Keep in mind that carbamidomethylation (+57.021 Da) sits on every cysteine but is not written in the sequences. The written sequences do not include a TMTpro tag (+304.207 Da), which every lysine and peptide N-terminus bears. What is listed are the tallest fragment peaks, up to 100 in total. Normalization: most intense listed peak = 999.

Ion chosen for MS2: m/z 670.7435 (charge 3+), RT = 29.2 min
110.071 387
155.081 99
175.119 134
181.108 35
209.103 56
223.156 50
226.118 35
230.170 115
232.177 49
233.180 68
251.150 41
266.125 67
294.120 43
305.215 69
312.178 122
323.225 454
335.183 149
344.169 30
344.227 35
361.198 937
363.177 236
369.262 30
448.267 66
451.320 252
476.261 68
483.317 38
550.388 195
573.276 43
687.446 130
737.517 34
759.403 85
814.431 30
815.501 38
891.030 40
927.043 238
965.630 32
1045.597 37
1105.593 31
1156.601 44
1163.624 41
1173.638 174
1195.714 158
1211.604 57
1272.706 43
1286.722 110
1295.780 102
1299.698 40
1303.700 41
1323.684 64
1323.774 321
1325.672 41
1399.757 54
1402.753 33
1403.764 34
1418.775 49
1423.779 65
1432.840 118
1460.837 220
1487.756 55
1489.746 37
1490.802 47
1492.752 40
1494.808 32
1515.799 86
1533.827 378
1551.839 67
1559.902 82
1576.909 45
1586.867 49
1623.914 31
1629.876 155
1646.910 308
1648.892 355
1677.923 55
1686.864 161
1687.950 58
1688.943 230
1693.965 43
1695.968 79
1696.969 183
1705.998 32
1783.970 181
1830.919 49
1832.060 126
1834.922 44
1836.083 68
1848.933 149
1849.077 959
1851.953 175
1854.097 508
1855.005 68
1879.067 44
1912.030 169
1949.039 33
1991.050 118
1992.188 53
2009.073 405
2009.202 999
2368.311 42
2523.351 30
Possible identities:
#1 KVETEQHVK - 0.99
Mods: only the fixed ones
Monoisotopic mass: 2009.2091 Da
Matched intensity: 17%
Order not shown by the fragments: V2-E3, T4-E5
Labelled peaks: immonium H at 110.07 | b6 at 1323.77 | y1 at 451.32 | b7 at 1460.84 | y2 at 550.39 | b5 at 1195.71 | y3 at 687.45 | a7 at 1432.84 | a6 at 1295.78 | b8 at 1559.90 | tag ion at 305.22 | b3²⁺ at 483.32 | y4 at 815.50 | y6 at 1045.60 | y3²⁺ at 344.23 | b1 at 737.52 | b3 at 965.63 | b1²⁺ at 369.26

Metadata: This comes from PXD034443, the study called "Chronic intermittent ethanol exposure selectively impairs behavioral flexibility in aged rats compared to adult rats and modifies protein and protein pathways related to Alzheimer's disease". This one is from Rattus norvegicus. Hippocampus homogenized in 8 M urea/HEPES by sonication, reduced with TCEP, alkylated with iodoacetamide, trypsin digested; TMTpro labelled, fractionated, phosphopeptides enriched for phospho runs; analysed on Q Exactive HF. Experimental condition: material: hippocampus; time: aged (70 weeks old at start); tmt mix: ethanol gavage and water gavage rats; fraction: 6. Cleaved with trypsin. Measurements were performed with Q Exactive HF as the instrument.